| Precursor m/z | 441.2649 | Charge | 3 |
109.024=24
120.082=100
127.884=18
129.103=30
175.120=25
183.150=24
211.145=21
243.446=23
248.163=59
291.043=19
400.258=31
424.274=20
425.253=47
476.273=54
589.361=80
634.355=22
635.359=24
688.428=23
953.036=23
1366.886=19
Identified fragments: y2 +TK = 248.163, y4 +DL = 476.273, y5 +L = 589.361, y6 +V = 688.428, b4 = 400.258, b6 +FS = 634.355, y1-H2O = 129.103, immonium F = 120.082
Sequence: KGTLFSVLDLTK (0.90)
Modifications: none
Monoisotopic mass: 1320.7653 Da
Precursor error: +5.7 ppm
Cleavages seen: 5 of 11
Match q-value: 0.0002
Protein: DNA mismatch repair protein MutS (mutS, A0A8S0WGJ1)
Position in protein: 274-285
Residues whose order the peaks leave open: K1-L4, F5-S6, D9-L10, T11-K12

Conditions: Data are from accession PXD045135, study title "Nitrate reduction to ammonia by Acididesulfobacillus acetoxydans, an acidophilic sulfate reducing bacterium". The sample derives from Acididesulfobacillus acetoxydans. The sample: strain: DSM 29876; material: cells; medium: anoxic basal medium with glycerol and yeast extract; time: mid-exponential phase; treatment: nitrate as electron acceptor (20 mM nitrate). The sample was digested using trypsin. Fragmentation: HCD; instrument: Orbitrap Exploris 480.